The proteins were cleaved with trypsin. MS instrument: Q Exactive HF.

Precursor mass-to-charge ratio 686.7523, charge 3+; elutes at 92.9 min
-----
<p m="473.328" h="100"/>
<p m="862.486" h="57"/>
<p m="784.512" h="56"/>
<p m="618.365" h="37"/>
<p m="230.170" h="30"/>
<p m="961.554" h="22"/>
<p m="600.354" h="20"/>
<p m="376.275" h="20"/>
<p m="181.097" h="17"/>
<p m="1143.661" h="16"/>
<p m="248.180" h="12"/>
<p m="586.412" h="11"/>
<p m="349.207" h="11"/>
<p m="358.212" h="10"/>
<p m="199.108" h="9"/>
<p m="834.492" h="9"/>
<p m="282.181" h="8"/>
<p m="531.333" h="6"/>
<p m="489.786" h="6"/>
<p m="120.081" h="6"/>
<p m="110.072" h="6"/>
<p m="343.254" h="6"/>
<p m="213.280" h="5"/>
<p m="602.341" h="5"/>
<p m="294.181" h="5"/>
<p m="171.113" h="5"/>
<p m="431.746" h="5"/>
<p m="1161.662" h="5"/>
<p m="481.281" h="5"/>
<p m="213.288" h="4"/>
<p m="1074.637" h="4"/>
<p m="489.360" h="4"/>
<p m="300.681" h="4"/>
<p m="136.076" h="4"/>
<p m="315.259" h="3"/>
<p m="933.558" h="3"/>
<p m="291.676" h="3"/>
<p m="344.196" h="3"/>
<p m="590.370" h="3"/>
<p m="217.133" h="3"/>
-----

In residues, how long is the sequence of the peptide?
It contains 15 residues.

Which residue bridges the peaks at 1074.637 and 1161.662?
Gap of 87.025 observed, consistent with residue mass 87.032 for serine (S).

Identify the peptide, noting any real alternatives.
* [TMT6plex]-LSTSPFVLSIPTLPK[TMT6plex] | very high

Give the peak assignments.
y1 376.275; y2 473.328; y3 586.412; y5 784.512; b1 343.254; b3 531.333; b4 618.365; b6 862.486; b7 961.554; b8 1074.637; b9 1161.662; b4-H2O 600.354; b9-H2O 1143.661; a1 315.259; a4 590.370; a6 834.492; a7 933.558; internal PT-CO 171.113; internal PT-H2O 181.097; internal PT 199.108; internal PFV 344.196; Imm-F 120.081; tag ion 230.170

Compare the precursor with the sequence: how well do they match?
Against the calculated m/z of 686.7587, the error is -9.3 ppm.

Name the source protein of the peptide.
Apolipoprotein B (APOB, A0A3Q2HRX3), residues 3766 to 3780.